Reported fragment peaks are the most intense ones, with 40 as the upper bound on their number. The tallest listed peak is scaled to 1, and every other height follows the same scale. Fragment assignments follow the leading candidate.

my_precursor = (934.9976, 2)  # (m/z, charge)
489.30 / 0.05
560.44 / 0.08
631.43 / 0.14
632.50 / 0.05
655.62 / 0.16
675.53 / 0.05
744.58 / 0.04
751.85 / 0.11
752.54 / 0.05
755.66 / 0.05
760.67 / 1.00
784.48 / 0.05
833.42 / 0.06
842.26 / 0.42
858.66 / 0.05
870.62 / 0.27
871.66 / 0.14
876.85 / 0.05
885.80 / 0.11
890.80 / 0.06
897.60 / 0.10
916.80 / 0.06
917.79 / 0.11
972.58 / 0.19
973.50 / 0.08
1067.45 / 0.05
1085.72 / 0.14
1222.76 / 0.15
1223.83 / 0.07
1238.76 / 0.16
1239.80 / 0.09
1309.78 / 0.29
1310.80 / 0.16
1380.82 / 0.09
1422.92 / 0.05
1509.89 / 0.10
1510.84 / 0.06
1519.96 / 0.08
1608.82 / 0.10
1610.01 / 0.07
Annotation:
| m/z | ion |
|---|---|
| 489.30 | y4 |
| 631.43 | y6 +AA |
| 744.58 | y7 +I |
| 858.66 | y8 +N |
| 972.58 | y9 +N |
| 1085.72 | y10 +I |
| 1222.76 | y11 +H |
| 1422.92 | y13 +IS |
| 1519.96 | y14 +P |
| 760.67 | y14^2 |
| 842.26 | y15^2 +Y |
| 885.80 | y16^2 +S |
| 784.48 | b7 |
| 897.60 | b8 +I |
| 1238.76 | b11 +NNI |
| 1380.82 | b13 +AA |
| 1509.89 | b14 +E |
| 755.66 | b14^2 |
| 1608.82 | b15 +V |
| 560.44 | y5 or b5 |
| 655.62 | y12^2 or b12^2 |
| 1309.78 | y12 or b12 |
| 632.50 | y6 iso1 |
| 973.50 | y9 iso1 |
| 1223.83 | y11 iso1 |
| 1239.80 | b11 iso1 |
| 1510.84 | b14 iso1 |
| 1610.01 | b15 iso1 |
Sequences that fit:
1. VSYPISHINNIAAEVNK	99%
Modified residues: none | Calculated monoisotopic mass: 1867.9792 Da | Mass error: +0.8 ppm | Explained intensity: 77% | Bonds covered: 13 of 16 | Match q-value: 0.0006 | Order taken from the database: I5-S6, N16-K17

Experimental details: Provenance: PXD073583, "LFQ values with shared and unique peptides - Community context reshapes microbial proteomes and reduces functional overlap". Experimental condition: medium: YCFA medium. Protein cleavage by trypsin. Fragmented using CID. Fragment masses are of low resolution, good to about 0.5 m/z.